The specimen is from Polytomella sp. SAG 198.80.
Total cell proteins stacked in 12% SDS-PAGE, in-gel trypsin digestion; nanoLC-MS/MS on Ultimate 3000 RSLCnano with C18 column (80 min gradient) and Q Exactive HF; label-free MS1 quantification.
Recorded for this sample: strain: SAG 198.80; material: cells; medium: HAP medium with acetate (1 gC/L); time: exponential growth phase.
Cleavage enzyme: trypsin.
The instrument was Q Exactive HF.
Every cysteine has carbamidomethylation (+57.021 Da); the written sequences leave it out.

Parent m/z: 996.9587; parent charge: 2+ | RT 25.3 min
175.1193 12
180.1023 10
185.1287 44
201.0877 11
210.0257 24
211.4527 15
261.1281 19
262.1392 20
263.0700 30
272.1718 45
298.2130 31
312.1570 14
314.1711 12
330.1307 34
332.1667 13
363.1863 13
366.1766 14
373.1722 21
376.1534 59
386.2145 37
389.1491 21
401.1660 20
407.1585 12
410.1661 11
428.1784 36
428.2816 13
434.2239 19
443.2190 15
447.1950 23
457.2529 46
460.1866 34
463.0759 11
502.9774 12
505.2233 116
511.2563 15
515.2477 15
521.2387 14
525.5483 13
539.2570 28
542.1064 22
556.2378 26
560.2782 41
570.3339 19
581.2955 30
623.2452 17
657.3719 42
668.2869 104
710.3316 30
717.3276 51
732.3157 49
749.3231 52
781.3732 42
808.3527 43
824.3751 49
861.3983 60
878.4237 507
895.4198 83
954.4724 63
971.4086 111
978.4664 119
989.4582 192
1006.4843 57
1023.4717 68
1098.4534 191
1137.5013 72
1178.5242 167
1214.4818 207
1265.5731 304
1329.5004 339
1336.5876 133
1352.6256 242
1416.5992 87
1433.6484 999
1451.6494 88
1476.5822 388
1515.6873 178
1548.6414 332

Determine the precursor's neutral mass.
That works out to 1991.903 Da: (m/z − 1.00728) × 2.

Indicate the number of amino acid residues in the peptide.
A total of 18 residues.

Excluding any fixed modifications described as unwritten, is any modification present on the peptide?
Yes. To be listed: oxidation on M4.

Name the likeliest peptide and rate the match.
1. LAIM[+15.9949]DPASGDQPLYNEDK	99%

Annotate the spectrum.
- y13, 1433.6484
- y7, 878.4237
- y11, 1265.5731
- y8-17, 989.4582
- y10, 1178.5242
- y12, 1336.5876
- y4, 505.2233
- y5, 668.2869
- y7-17, 861.3983
- int. IM[+15.9949]D, 376.1534
- y8, 1006.4843
- y13^2+, 717.3276
- int. PLYNED, 732.3157
- b2, 185.1287
- y6, 781.3732
- b5, 560.2782
- int. PASGD, 428.1784
- b3, 298.2130
- int. M[+15.9949]D, 263.0700
- int. PASGDQ, 556.2378
- y3-18, 373.1722
- y2, 262.1392
- int. IM[+15.9949], 261.1281
- int. YNE, 407.1585

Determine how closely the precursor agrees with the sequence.
Theoretical m/z = 996.9646, thus error = -5.9 ppm.

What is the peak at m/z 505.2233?
That's y4 at m/z 505.2233, in other words the last 4 residues (NEDK), charge 1+.

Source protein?
Glutamine amidotransferase type-2 domain-containing protein (PPAR00522_LOCUS8128, A0A7S0UXR1, Polytomella parva), residues 51 to 68.

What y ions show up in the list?
y2, y4, y5, y6, y7, y8, y10, y11, y12 and y13.